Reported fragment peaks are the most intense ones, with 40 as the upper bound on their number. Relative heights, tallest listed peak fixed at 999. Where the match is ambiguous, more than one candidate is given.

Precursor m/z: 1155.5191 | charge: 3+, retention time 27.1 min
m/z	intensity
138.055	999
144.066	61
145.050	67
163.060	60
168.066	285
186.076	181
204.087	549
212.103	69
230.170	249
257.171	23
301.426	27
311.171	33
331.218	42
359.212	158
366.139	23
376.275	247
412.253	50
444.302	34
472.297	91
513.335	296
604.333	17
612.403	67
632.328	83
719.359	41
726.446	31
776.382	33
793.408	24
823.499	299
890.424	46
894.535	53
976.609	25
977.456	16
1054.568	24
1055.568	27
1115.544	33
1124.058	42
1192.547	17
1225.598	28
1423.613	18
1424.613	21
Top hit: unassigned
Measured neutral mass: 3463.535 Da

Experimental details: Source species: Mus musculus. Experimental condition: run type: fraction series; material: hippocampus; time: 12 months of age; extract: RIPA-insoluble fraction (8 M urea, 2% SDS); tmt mix: wild type and N40K transgenic; fraction: 33. Digestion: trypsin. Acquisition: HCD on Q Exactive HF.